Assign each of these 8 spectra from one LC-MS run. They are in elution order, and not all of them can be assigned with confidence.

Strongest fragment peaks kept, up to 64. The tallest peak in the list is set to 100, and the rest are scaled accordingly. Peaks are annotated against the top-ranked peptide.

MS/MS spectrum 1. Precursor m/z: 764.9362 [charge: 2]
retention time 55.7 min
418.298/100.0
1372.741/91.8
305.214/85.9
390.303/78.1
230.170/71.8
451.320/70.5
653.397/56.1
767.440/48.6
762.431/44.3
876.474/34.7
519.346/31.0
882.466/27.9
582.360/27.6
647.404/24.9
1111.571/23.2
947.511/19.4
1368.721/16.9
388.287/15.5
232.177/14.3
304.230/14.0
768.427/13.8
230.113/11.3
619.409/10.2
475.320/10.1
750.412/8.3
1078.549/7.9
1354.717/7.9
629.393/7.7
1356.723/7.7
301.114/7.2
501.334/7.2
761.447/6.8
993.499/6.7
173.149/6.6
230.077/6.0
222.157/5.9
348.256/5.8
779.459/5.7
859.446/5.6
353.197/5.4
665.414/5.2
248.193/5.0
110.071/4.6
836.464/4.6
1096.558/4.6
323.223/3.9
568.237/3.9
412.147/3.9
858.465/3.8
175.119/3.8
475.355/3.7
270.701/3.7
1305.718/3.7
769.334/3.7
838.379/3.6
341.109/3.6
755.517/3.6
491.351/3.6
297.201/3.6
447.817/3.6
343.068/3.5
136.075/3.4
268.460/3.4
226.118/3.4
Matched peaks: 451.32 [y1], 582.36 [y2], 653.40 [y3], 767.44 [y4], 882.47 [y5], 1111.57 [y7], 418.30 [b1], 519.35 [b2], 647.40 [b3], 762.43 [b4], 876.47 [b5], 947.51 [b6], 1078.55 [b7], 750.41 [y4-17], 993.50 [y6-17], 501.33 [b2-18], 629.39 [b3-18], 858.47 [b5-18], 859.45 [b5-17], 390.30 [a1], 491.35 [a2], 619.41 [a3], 230.08 [internal-N(+0.98)N], 230.11 [internal-TQ], 301.11 [internal-N(+0.98)NA], 305.21 [tag ion]
Possible sequences:
1. (+304.21)-ITQN(+0.98)NAMK(+304.21) - fair, 75%
2. (+304.21)-ITQNN(+0.98)AMK(+304.21) - speculative, 25%
The peaks do not settle the modification site.
Taxon: Mus musculus

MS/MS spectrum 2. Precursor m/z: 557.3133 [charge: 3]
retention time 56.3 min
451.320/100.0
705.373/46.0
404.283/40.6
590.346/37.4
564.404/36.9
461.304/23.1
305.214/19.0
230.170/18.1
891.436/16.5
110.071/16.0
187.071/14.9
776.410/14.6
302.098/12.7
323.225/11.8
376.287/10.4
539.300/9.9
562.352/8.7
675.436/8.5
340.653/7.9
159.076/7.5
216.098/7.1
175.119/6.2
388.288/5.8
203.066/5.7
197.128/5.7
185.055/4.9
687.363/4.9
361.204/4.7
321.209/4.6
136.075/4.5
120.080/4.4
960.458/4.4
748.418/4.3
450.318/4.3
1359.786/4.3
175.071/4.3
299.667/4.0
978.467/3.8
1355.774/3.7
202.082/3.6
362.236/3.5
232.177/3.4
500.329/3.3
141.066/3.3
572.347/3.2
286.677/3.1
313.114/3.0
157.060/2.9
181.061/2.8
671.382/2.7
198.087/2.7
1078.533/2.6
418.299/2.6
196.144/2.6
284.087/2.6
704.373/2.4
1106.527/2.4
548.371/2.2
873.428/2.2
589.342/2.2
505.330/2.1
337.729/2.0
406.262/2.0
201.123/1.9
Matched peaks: 451.32 [y1], 564.40 [y2], 404.28 [b1], 461.30 [b2], 590.35 [b3], 705.37 [b4], 776.41 [b5], 891.44 [b6], 978.47 [b7], 1106.53 [b8], 675.44 [y3-17], 687.36 [b4-18], 873.43 [b6-18], 960.46 [b7-18], 376.29 [a1], 562.35 [a3], 748.42 [a5], 1078.53 [a8], 159.08 [internal-GE-28], 175.07 [internal-DS-28], 185.06 [internal-DS-18], 187.07 [internal-GE], 198.09 [internal-SQ-18], 203.07 [internal-DS], 216.10 [internal-SQ], 284.09 [internal-GEN(+0.98)-18], 302.10 [internal-GEN(+0.98)], 305.21 [tag ion]
Possible sequences:
1. (+304.21)-VGEN(+0.98)ADSQIK(+304.21) - firm, 99%
Error: +0.1 ppm
Intensity explained: 72%
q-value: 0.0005

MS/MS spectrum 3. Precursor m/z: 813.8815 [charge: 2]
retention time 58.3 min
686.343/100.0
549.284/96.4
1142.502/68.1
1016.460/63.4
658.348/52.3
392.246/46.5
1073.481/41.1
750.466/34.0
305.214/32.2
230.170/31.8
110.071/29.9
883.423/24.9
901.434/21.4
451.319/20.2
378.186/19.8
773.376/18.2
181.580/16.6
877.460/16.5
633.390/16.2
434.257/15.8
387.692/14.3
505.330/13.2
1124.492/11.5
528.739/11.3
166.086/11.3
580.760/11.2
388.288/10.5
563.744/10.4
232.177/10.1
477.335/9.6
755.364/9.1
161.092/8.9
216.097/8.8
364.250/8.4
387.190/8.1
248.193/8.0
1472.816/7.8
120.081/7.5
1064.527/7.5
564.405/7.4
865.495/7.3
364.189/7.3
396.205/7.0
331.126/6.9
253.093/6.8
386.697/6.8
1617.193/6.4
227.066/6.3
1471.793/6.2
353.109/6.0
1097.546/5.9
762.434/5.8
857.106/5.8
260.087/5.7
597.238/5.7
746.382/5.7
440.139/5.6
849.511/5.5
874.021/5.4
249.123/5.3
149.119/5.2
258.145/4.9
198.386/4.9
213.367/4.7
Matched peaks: 166.09 [y1], 434.26 [b1], 549.28 [b2], 686.34 [b3], 773.38 [b4], 901.43 [b5], 1016.46 [b6], 1073.48 [b7], 580.76 [b8^2], 249.12 [y2-18], 755.36 [b4-18], 883.42 [b5-18], 1142.50 [b8-18], 658.35 [a3], 216.10 [internal-SQ], 253.09 [internal-DH], 258.15 [internal-GSL], 260.09 [internal-DGS], 331.13 [internal-SQD], 110.07 [imm H], 120.08 [imm F], 305.21 [tag ion]
Possible sequences:
1. (+304.21)-EDHSQDGSLSTF - firm, 99%
Error: -0.6 ppm
Intensity explained: 58%
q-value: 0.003
Taxon: Mus musculus

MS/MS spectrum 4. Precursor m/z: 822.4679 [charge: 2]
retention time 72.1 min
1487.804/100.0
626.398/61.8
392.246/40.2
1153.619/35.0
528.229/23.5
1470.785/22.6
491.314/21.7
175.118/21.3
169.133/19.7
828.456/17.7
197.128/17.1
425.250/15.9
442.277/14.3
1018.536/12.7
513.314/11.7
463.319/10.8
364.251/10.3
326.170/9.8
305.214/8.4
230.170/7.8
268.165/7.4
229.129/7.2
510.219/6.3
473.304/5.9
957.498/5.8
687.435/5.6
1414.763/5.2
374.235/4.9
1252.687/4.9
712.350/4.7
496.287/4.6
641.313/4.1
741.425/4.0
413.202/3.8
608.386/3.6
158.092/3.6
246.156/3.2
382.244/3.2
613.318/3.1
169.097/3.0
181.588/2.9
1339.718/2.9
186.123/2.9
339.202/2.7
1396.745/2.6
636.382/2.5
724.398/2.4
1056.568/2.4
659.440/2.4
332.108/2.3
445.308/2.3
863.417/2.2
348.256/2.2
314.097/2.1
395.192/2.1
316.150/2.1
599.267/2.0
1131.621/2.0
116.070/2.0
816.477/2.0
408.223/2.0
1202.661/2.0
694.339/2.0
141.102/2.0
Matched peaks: 175.12 [y1], 246.16 [y2], 442.28 [y4], 513.31 [y5], 626.40 [y6], 741.43 [y7], 828.46 [y8], 957.50 [y9], 1056.57 [y10], 1153.62 [y11], 1252.69 [y12], 392.25 [b1], 491.31 [b2], 687.44 [b4], 816.48 [b5], 1018.54 [b7], 1131.62 [b8], 1202.66 [b9], 158.09 [y1-17], 229.13 [y2-17], 425.25 [y4-17], 496.29 [y5-17], 724.40 [y7-17], 473.30 [b2-18], 364.25 [a1], 463.32 [a2], 659.44 [a4], 141.10 [internal-AP-28], 169.10 [internal-AP], 169.13 [internal-VP-28], 197.13 [internal-VP], 268.17 [internal-APV], 314.10 [internal-ESD-18], 316.15 [internal-VES], 326.17 [internal-PVE], 332.11 [internal-ESD], 339.20 [internal-APVA], 413.20 [internal-PVES], 528.23 [internal-PVESD], 641.31 [internal-PVESDI], 305.21 [tag ion]
Possible sequences:
1. (+304.21)-SVPVESDIAPVAR - firm, 99%
Error: -0.1 ppm
Intensity explained: 70%
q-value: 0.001
Taxon: Bos taurus

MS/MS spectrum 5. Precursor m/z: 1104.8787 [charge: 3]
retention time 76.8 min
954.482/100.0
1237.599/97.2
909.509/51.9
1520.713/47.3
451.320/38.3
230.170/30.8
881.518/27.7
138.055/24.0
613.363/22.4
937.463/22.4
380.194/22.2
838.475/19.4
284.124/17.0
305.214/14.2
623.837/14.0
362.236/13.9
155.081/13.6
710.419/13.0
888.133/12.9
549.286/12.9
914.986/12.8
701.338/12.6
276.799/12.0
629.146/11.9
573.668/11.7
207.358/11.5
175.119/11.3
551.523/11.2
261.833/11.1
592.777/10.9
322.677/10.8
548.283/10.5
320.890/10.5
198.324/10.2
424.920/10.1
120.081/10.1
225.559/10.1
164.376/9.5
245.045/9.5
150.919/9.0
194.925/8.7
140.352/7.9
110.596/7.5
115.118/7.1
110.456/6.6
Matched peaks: 175.12 [y1], 701.34 [y7], 954.48 [y10], 1237.60 [y13], 1520.71 [y16], 362.24 [b1], 613.36 [b4], 710.42 [b5], 838.48 [b7], 909.51 [b8], 937.46 [y10-17], 881.52 [a8], 155.08 [internal-PG], 284.12 [internal-PGE], 380.19 [internal-PGPQ], 120.08 [imm F], 305.21 [tag ion]
Possible sequences:
1. (+304.21)-GPPGPAGAPGPQGFQGNPGEPGEPGVSGPMGPR isolated at M+1 - good, 90%
Intensity explained: 59%
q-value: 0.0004
Taxon: Mus musculus

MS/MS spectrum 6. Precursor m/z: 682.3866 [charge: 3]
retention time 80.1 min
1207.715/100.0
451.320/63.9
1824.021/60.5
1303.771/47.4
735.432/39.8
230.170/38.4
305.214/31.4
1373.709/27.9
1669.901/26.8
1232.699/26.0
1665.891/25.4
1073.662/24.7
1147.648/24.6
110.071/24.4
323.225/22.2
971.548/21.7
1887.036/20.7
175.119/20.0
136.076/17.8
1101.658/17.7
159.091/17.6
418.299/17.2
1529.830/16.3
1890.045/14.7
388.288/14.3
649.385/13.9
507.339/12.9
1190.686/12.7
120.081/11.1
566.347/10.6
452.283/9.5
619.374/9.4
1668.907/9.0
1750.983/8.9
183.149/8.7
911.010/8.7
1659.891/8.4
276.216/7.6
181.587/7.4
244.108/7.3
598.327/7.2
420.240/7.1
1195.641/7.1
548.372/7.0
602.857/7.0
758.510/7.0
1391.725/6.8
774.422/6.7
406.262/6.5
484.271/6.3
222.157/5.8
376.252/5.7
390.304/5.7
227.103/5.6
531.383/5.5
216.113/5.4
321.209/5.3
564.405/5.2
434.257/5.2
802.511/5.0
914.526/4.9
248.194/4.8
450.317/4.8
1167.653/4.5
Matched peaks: 451.32 [y1], 566.35 [y2], 418.30 [b1], 531.38 [b2], 802.51 [b4], 1101.66 [b7], 1232.70 [b8], 649.39 [y3-64], 914.53 [b5-17], 971.55 [b6-17], 1529.83 [b11-64], 390.30 [a1], 1073.66 [a7], 305.21 [tag ion]
Possible sequences:
1. (+304.21)-LIRDEGLMVM(+15.99)DK(+304.21) isolated at M+1 - good, 95%
Intensity explained: 25%
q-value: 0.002
Taxon: Mus musculus

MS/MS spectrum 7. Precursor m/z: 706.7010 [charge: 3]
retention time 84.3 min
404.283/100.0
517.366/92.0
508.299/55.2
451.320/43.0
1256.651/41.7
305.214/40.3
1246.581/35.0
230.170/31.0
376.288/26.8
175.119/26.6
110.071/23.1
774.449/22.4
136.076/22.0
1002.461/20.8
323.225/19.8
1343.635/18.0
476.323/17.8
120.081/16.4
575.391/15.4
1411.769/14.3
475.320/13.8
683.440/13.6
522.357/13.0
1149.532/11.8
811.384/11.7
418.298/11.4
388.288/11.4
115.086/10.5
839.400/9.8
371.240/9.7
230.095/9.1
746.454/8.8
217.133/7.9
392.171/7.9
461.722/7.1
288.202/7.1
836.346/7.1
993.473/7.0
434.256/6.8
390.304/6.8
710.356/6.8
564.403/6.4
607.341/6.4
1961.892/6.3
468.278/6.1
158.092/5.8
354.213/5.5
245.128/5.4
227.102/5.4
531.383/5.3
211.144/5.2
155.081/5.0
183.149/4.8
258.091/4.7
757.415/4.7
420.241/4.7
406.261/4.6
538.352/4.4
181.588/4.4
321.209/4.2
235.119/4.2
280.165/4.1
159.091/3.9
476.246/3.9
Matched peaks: 175.12 [y1], 371.24 [y3], 508.30 [y4], 710.36 [y6], 839.40 [y7], 1002.46 [y8], 1149.53 [y9], 1246.58 [y10], 1343.64 [y11], 404.28 [b1], 517.37 [b2], 774.45 [b4], 158.09 [y1-17], 354.21 [y3-17], 376.29 [a1], 746.45 [a4], 183.15 [internal-IP-28], 211.14 [internal-IP], 217.13 [internal-PF-28], 230.10 [internal-PC(+57.02)-28], 235.12 [internal-HP], 245.13 [internal-PF], 258.09 [internal-PC(+57.02)], 110.07 [imm H], 120.08 [imm F], 136.08 [imm Y], 305.21 [tag ion]
Possible sequences:
1. (+304.21)-VIPC(+57.02)PPFYESDHPVR isolated at M+1 - firm, 99%
Intensity explained: 60%
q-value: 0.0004
Taxon: Mus musculus

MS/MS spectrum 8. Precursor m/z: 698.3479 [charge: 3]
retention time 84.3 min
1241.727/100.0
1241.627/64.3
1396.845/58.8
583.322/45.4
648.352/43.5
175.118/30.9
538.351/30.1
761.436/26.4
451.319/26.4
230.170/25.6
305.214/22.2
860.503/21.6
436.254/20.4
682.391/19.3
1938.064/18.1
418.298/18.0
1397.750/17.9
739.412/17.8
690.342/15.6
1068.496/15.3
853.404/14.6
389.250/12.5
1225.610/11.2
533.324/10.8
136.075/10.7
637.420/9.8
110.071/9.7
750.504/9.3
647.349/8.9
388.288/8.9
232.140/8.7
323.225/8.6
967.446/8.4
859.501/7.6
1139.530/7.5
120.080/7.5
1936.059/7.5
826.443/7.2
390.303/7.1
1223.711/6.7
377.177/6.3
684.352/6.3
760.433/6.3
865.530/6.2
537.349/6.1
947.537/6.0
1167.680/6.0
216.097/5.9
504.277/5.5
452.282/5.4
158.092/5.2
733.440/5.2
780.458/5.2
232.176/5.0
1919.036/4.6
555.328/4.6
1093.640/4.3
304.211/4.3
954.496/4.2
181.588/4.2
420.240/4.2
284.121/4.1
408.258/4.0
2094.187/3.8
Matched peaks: 175.12 [y1], 389.25 [y3], 504.28 [y4], 690.34 [y6], 853.40 [y7], 967.45 [y8], 1068.50 [y9], 1139.53 [y10], 436.25 [b1], 583.32 [b2], 682.39 [b3], 739.41 [b4], 826.44 [b5], 954.50 [b6], 158.09 [y1-17], 408.26 [a1], 555.33 [a2], 120.08 [imm F], 136.08 [imm Y], 305.21 [tag ion]
Possible sequences:
1. (+304.21)-MFVGSQATNYGEDLTR - firm, 99%
Error: -0.1 ppm
Intensity explained: 30%
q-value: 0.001
Taxon: Mus musculus

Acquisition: The specimen is from Mus musculus. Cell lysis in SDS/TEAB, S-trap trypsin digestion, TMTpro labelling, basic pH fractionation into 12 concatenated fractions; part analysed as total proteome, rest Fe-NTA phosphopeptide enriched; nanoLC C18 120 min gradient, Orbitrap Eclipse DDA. The protease used was trypsin.